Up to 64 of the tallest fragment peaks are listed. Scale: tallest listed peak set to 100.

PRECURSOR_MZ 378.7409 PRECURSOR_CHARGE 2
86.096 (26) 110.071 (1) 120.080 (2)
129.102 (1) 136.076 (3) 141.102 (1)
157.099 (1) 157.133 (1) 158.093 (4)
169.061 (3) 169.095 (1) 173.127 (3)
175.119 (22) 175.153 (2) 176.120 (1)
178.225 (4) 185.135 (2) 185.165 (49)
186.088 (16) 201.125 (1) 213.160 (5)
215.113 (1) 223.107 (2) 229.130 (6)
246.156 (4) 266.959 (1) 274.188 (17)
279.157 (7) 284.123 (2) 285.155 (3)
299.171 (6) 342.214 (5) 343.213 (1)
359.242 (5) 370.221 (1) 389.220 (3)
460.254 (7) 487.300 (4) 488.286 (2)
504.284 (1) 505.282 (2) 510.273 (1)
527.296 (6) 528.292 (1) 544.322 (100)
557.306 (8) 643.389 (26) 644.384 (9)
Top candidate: LVGQIAR
Match confidence: secure
Formula: C33H61N11O9; Explained intensity: 75%; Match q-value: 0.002; Order not fixed by the main ion series: none
Assignments: 86.096 immonium L/I, 129.102 internal VG-CO, 157.099 internal VG, 158.093 y1-NH3, 175.119 y1, 185.165 a2, 186.088 internal GQ, 213.160 b2, 229.130 y2-NH3, 246.156 y2, 285.155 internal VGQ, 299.171 internal GQI, 342.214 y3-NH3, 359.242 y3, 487.300 y4, 527.296 y5-NH3, 544.322 y5, 643.389 y6

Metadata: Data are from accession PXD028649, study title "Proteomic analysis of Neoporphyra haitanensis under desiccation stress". The sample under study is from Pyropia haitanensis. Sample details: material: thalli; treatment: hydrated (control). The protease here was trypsin. These are HCD spectra acquired on Orbitrap Fusion Lumos.